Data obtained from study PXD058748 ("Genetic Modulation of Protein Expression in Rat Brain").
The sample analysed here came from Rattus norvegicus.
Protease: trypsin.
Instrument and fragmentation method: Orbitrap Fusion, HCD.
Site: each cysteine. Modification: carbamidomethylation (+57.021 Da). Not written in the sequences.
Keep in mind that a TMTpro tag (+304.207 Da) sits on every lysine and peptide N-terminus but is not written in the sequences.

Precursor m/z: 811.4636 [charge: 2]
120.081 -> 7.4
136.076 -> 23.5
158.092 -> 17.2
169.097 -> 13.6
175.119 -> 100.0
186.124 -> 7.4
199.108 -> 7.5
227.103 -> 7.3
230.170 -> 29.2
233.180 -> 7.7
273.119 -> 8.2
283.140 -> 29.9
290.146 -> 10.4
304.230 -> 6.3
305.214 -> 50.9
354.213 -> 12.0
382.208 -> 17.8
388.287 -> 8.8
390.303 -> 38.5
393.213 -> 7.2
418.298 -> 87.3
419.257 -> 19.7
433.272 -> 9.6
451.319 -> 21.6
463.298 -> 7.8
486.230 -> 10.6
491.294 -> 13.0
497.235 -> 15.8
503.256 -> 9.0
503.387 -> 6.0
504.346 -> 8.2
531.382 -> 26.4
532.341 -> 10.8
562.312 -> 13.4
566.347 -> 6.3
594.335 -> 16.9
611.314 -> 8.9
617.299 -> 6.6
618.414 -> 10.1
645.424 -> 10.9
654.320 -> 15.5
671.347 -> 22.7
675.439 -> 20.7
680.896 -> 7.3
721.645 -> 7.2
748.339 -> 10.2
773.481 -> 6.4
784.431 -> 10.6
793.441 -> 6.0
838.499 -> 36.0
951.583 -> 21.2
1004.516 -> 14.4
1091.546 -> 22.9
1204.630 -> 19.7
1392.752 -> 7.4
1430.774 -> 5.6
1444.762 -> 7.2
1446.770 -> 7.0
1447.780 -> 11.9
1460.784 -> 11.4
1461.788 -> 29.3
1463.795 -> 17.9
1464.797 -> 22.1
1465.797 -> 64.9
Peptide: LLSGYLPANVDR
How sure: secure, 99%
Monoisotopic mass: 1620.9160 Da; Backbone bonds with an ion: 9 of 11; Neutral mass: 1620.913 Da
Fragment annotation:
- y1, 175.119
- y2, 290.146
- y4, 503.256
- y6, 671.347
- y7, 784.431
- y9, 1004.516
- y10, 1091.546
- y11, 1204.630
- b1, 418.298
- b2, 531.382
- b3, 618.414
- b4, 675.439
- b5, 838.499
- b6, 951.583
- y1-NH3, 158.092
- y2-NH3, 273.119
- y4-NH3, 486.230
- y6-NH3, 654.320
- b11-NH3, 1430.774
- a1, 390.303
- a2, 503.387
- internal PA, 169.097
- internal PAN, 283.140
- internal PANV, 382.208
- internal PANVD, 497.235
- imm. Y, 136.076
- tag ion, 305.214